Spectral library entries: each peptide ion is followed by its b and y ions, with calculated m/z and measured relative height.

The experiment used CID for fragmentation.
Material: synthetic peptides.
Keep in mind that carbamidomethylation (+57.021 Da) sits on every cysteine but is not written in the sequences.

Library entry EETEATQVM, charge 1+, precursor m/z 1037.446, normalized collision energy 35
360.140;14 <b(3)>
377.185;11 <y(3)>
478.233;47 <y(4)>
489.183;12 <b(4)>
549.270;23 <y(5)>
560.220;48 <b(5)>
661.268;80 <b(6)>
678.313;38 <y(6)>
779.360;44 <y(7)>
789.326;284 <b(7)>
888.395;1000 <b(8)>
908.403;2 <y(8)>

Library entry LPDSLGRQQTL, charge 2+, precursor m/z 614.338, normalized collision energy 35
211.144;40 <b(2)>
233.150;109 <y(2)>
323.188;11 <y(5)^2+>
326.171;103 <b(3)>
351.698;9 <y(6)^2+>
361.208;18 <y(3)>
370.208;57 <b(7)^2+>
408.240;22 <y(7)^2+>
413.203;81 <b(4)>
434.238;38 <b(8)^2+>
489.267;62 <y(4)>
498.267;321 <b(9)^2+>
509.270;45 <y(9)^2+>
526.287;231 <b(5)>
548.791;791 <b(10)^2+>
557.796;1000 <y(10)^2+>
583.309;129 <b(6)>
645.368;36 <y(5)>
702.389;357 <y(6)>
739.410;80 <b(7)>
815.473;84 <y(7)>
867.468;85 <b(8)>
902.505;117 <y(8)>
995.527;129 <b(9)>
1017.532;92 <y(9)>
1096.575;13 <b(10)>
1114.585;27 <y(10)>

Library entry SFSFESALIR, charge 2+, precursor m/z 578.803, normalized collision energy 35
175.119;48 <y(1)>
235.108;223 <b(2)>
280.182;1 <y(5)^2+>
288.203;138 <y(2)>
322.140;104 <b(3)>
344.703;1 <y(6)^2+>
401.287;157 <y(3)>
418.237;6 <y(7)^2+>
461.753;125 <y(8)^2+>
469.208;30 <b(4)>
472.324;123 <y(4)>
535.287;23 <y(9)^2+>
559.356;331 <y(5)>
598.251;72 <b(5)>
685.283;49 <b(6)>
688.399;328 <y(6)>
756.320;56 <b(7)>
835.467;285 <y(7)>
869.404;92 <b(8)>
922.499;1000 <y(8)>
982.488;121 <b(9)>

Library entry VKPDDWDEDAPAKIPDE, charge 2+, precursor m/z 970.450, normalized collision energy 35
325.223;4 <b(3)>
360.140;521 <y(3)>
440.250;33 <b(4)>
473.224;135 <y(4)>
478.240;2 <y(9)^2+>
493.217;1 <b(8)^2+>
542.761;1 <y(10)^2+>
550.730;2 <b(9)^2+>
555.277;108 <b(5)>
586.249;1 <b(10)^2+>
600.275;1 <y(11)^2+>
601.319;70 <y(5)>
634.775;3 <b(11)^2+>
670.294;16 <b(12)^2+>
672.356;15 <y(6)>
693.315;27 <y(12)^2+>
734.341;105 <b(13)^2+>
741.357;63 <b(6)>
769.409;319 <y(7)>
790.883;505 <b(14)^2+>
808.342;15 <y(14)^2+>
839.410;68 <b(15)^2+>
840.446;464 <y(8)>
856.868;1000 <y(15)^2+>
896.923;820 <b(16)^2+>
920.915;53 <y(16)^2+>
955.473;50 <y(9)>
985.426;37 <b(8)>
1084.516;170 <y(10)>
1100.453;483 <b(9)>
1171.490;409 <b(10)>
1199.543;72 <y(11)>
1268.543;17 <b(11)>
1339.580;134 <b(12)>
1385.622;237 <y(12)>
1467.675;220 <b(13)>
1500.649;113 <y(13)>
1580.759;585 <b(14)>
1615.676;17 <y(14)>
1712.729;384 <y(15)>
1792.839;1 <b(16)>

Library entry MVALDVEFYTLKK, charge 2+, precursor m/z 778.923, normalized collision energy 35
231.116;74 <b(2)>
275.208;30 <y(2)>
302.153;201 <b(3)>
388.292;34 <y(3)>
400.239;6 <y(6)^2+>
415.237;40 <b(4)>
489.340;122 <y(4)>
514.295;66 <y(8)^2+>
530.264;108 <b(5)>
571.808;66 <y(9)^2+>
628.350;211 <y(10)^2+>
629.333;77 <b(6)>
652.403;148 <y(5)>
663.869;1000 <y(11)^2+>
713.403;190 <y(12)^2+>
758.375;76 <b(7)>
799.471;277 <y(6)>
905.444;38 <b(8)>
928.514;487 <y(7)>
1027.582;407 <y(8)>
1068.507;33 <b(9)>
1142.609;719 <y(9)>
1169.555;23 <b(10)>
1255.693;221 <y(10)>
1282.639;31 <b(11)>
1326.730;401 <y(11)>
1410.734;10 <b(12)>
1425.799;17 <y(12)>

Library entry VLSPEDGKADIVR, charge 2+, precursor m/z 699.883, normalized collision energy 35
213.160;27 <b(2)>
274.187;22 <y(2)>
300.192;22 <b(3)>
351.219;4 <y(6)^2+>
379.730;20 <y(7)^2+>
387.271;143 <y(3)>
397.245;8 <b(4)>
437.243;15 <y(8)^2+>
501.764;28 <y(9)^2+>
502.298;53 <y(4)>
506.751;20 <b(10)^2+>
526.287;16 <b(5)>
550.291;886 <y(10)^2+>
563.293;1 <b(11)^2+>
573.336;92 <y(5)>
593.807;1000 <y(11)^2+>
641.314;74 <b(6)>
650.349;126 <y(12)^2+>
758.452;190 <y(7)>
826.430;25 <b(8)>
873.479;98 <y(8)>
897.468;24 <b(9)>
1002.521;48 <y(9)>
1012.495;119 <b(10)>
1099.574;222 <y(10)>
1125.579;7 <b(11)>
1186.606;155 <y(11)>
1224.647;44 <b(12)>
1299.690;2 <y(12)>

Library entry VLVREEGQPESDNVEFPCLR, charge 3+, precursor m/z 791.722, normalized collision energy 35
273.147;8 <y(4)^2+>
288.203;16 <y(2)>
299.190;3 <b(5)^2+>
312.228;4 <b(3)>
346.681;13 <y(5)^2+>
411.202;42 <y(6)^2+>
448.234;23 <y(3)>
456.251;39 <b(8)^2+>
460.737;12 <y(7)^2+>
468.329;11 <b(4)>
545.286;590 <y(4)>
569.299;40 <b(10)^2+>
575.271;7 <y(9)^2+>
597.372;14 <b(5)>
612.815;31 <b(11)^2+>
618.788;8 <y(10)^2+>
670.328;59 <b(12)^2+>
683.309;21 <y(11)^2+>
692.355;436 <y(5)>
726.414;61 <b(6)>
727.350;248 <b(13)^2+>
731.835;622 <y(12)^2+>
776.884;1000 <b(14)^2+>
783.436;234 <b(7)>
821.397;756 <y(6)>
824.375;62 <y(14)^2+>
841.405;385 <b(15)^2+>
911.495;590 <b(8)>
914.939;553 <b(16)^2+>
920.466;84 <y(7)>
963.466;26 <b(17)^2+>
1031.468;8 <y(17)^2+>
1034.509;68 <y(8)>
1043.481;120 <b(18)^2+>
1081.003;43 <y(18)^2+>
1100.023;85 <b(19)^2+>
1137.545;54 <y(19)^2+>
1137.590;54 <b(10)>
1149.536;35 <y(9)>
1224.622;18 <b(11)>
1236.568;29 <y(10)>
1339.649;15 <b(12)>
1462.663;8 <y(12)>
1681.803;8 <b(15)>
1828.871;8 <b(16)>

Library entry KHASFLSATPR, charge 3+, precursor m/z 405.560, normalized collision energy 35
136.589;9 <y(2)^2+>
169.103;12 <b(3)^2+>
175.119;22 <y(1)>
187.113;17 <y(3)^2+>
222.632;17 <y(4)^2+>
266.148;134 <y(5)^2+>
266.161;134 <b(2)>
272.172;180 <y(2)>
286.153;46 <b(5)^2+>
322.690;54 <y(6)^2+>
337.198;46 <b(3)>
342.695;1000 <b(6)^2+>
373.219;403 <y(3)>
386.211;570 <b(7)^2+>
396.224;86 <y(7)^2+>
421.730;138 <b(8)^2+>
424.230;30 <b(4)>
444.257;361 <y(4)>
472.253;113 <b(9)^2+>
475.259;15 <y(9)^2+>
520.780;13 <b(10)^2+>
531.289;889 <y(5)>
543.788;101 <y(10)^2+>
571.299;117 <b(5)>
644.373;31 <y(6)>
684.383;222 <b(6)>
771.415;28 <b(7)>
842.452;9 <b(8)>
943.500;2 <b(9)>

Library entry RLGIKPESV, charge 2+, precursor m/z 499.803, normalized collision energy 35
205.118;53 <y(2)>
220.653;1 <b(4)^2+>
270.192;16 <b(2)>
280.158;3 <y(5)^2+>
284.700;5 <b(5)^2+>
327.214;25 <b(3)>
333.227;61 <b(6)^2+>
334.161;18 <y(3)>
365.211;4 <y(7)^2+>
397.748;352 <b(7)^2+>
431.214;376 <y(4)>
440.298;281 <b(4)>
441.264;444 <b(8)^2+>
559.309;65 <y(5)>
568.393;1000 <b(5)>
665.446;11 <b(6)>
672.393;3 <y(6)>
729.414;17 <y(7)>
794.488;121 <b(7)>
842.498;29 <y(8)>
881.520;6 <b(8)>

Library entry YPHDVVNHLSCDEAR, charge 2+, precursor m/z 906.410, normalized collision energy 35
261.123;1 <b(2)>
375.199;29 <y(3)>
398.182;5 <b(3)>
413.198;1 <b(7)^2+>
425.690;1 <y(7)^2+>
481.728;1 <b(8)^2+>
490.226;4 <y(4)>
494.219;3 <y(8)^2+>
513.209;13 <b(4)>
538.270;1 <b(9)^2+>
551.241;4 <y(9)^2+>
600.775;2 <y(10)^2+>
612.278;13 <b(5)>
650.256;39 <y(5)>
650.309;39 <y(11)^2+>
707.823;59 <y(12)^2+>
711.346;24 <b(6)>
719.314;3 <b(12)^2+>
737.288;58 <y(6)>
776.352;1000 <y(13)^2+>
819.354;5 <b(14)^2+>
825.389;45 <b(7)>
850.372;36 <y(7)>
962.448;17 <b(8)>
987.431;42 <y(8)>
1075.532;24 <b(9)>
1101.474;69 <y(9)>
1162.564;3 <b(10)>
1200.543;56 <y(10)>
1299.611;48 <y(11)>
1322.595;5 <b(11)>
1414.638;38 <y(12)>
1437.622;29 <b(12)>
1551.697;6 <y(13)>
1566.664;13 <b(13)>
1637.701;22 <b(14)>